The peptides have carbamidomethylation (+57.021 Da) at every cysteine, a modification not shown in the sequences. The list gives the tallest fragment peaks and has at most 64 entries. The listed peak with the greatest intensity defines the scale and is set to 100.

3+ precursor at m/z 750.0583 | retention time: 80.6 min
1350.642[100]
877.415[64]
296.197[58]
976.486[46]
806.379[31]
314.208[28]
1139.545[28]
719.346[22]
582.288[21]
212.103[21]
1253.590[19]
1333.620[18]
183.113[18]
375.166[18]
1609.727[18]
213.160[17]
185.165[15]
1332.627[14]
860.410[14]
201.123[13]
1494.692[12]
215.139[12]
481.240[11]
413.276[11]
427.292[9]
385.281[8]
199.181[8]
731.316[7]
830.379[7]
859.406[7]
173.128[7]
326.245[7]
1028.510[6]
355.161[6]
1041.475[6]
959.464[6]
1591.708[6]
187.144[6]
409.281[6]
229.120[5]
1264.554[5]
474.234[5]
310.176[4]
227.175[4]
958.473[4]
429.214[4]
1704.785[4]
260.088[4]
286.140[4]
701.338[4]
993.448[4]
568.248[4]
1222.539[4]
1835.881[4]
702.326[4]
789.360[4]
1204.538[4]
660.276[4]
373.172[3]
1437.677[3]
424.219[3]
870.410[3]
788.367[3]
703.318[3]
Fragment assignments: y12 at 1350.64 | y8 at 877.42 | b3-H2O at 296.20 | y9 at 976.49 | y7 at 806.38 | b3 at 314.21 | y10 at 1139.55 | y6 at 719.35 | y5 at 582.29 | int PN at 212.10 | y11 at 1253.59 | y12-NH3 at 1333.62 | b2-H2O at 183.11 | int PNY at 375.17 | y15 at 1609.73 | int LV at 213.16 | int LV-CO at 185.17 | y12-H2O at 1332.63 | b2 at 201.12 | y14 at 1494.69 | int TL at 215.14 | y4 at 481.24 | b4 at 413.28 | int TLVL at 427.29 | a4 at 385.28 | int LL-CO at 199.18 | y8-H2O at 859.41 | a2 at 173.13 | int LVL at 326.25 | y9-NH3 at 959.46 | y15-H2O at 1591.71 | int TL-CO at 187.14 | int LD at 229.12 | int PNYV at 474.23 | y2 at 310.18 | int LL at 227.18 | y9-H2O at 958.47 | y16-H2O at 1704.79 | int DGS at 260.09 | int LDG at 286.14 | y6-H2O at 701.34 | y17 at 1835.88 | y6-NH3 at 702.33 | y7-NH3 at 789.36 | int LDGS at 373.17 | y13 at 1437.68 | y3 at 424.22 | y7-H2O at 788.37
Peptide call: VTLVLLDGSPNYVASHTGNYK
Certainty: 99%
Modified residues: none | Chemical formula: C101H158N26O32 | Monoisotopic mass: 2247.1535 Da | Share of listed intensity explained: 90% | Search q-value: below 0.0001 | Protein match: Fatty acid synthase (g.38089, A0A1B6G8I5) | Measured neutral mass: 2247.153 Da | Stretches of unproven order: V1-T2, Y20-K21

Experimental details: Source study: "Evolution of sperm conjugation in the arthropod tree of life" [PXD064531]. Conditions of this sample: organism: Cuerna striata; material: spermatostyles (pooled from several males); extract: SDS-PAGE gel slice, in-gel tryptic digest; fraction: gel slice 2. The protease used was trypsin. Note that the instrument was Orbitrap Fusion Lumos.